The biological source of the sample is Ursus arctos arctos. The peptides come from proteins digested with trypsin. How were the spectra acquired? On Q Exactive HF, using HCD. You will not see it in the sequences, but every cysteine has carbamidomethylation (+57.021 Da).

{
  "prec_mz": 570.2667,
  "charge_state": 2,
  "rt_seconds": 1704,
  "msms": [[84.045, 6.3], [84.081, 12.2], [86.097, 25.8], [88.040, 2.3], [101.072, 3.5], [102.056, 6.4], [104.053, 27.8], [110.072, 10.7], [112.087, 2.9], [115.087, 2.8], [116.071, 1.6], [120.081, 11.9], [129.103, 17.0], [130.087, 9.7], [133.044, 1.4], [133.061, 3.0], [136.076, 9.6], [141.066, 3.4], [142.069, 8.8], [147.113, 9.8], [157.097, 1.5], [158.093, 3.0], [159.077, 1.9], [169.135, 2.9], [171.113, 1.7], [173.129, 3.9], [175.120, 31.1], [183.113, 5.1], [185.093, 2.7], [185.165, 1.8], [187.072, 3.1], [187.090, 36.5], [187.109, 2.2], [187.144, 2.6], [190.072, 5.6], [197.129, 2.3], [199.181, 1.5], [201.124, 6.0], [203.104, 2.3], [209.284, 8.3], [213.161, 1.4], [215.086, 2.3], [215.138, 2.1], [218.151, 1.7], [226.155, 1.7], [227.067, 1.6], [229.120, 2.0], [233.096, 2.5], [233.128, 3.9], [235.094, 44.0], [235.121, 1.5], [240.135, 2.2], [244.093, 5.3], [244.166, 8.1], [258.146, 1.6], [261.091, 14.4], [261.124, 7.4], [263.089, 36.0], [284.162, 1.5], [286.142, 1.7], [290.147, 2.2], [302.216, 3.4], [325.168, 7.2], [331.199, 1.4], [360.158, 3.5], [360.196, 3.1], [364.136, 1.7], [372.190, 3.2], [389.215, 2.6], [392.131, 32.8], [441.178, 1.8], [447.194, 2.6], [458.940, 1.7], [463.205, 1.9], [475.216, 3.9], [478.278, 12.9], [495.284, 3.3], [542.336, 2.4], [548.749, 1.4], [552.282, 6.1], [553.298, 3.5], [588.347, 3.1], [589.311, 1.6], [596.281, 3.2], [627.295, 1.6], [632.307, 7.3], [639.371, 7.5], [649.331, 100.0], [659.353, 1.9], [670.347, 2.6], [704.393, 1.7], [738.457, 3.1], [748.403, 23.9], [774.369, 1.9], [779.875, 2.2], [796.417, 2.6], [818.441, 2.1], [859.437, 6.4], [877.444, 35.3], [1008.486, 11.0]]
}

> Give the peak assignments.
{"imm(E-H2O)": 84.045, "imm(D)": 88.040, "imm(E)": 102.056, "imm(M)": 104.053, "imm(R-NH3)": 112.087, "imm(Y)": 136.076, "y1-NH3+": 158.093, "internal VP-CO": 169.135, "y1+": 175.120, "internal VP": 197.129, "internal EV-CO": 201.124, "internal EV": 229.120, "internal ME-CO": 233.096, "internal PY-CO": 233.128, "a2+": 235.094, "internal ME": 261.091, "internal PY": 261.124, "b2+": 263.089, "y2+": 290.147, "y5++": 325.168, "internal MEV": 360.158, "internal VPY": 360.196, "a3+": 364.136, "y3-NH3+": 372.190, "y3+": 389.215, "b3+": 392.131, "y4+": 552.282, "y5-NH3+": 632.307, "y5+": 649.331, "y6+": 748.403, "y7-H2O+": 859.437, "y7+": 877.444, "y8+": 1008.486}

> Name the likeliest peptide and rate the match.
MMEVPYVDR
Match probability: 0.99
Close rivals: none

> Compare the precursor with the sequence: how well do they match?
Compared with the calculated m/z (570.2648), the error amounts to +3.3 ppm.

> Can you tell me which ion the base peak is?
The m/z 649.331 peak is y5+, meaning the last 5 residues (PYVDR), charge 1+.

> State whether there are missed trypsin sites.
No, none.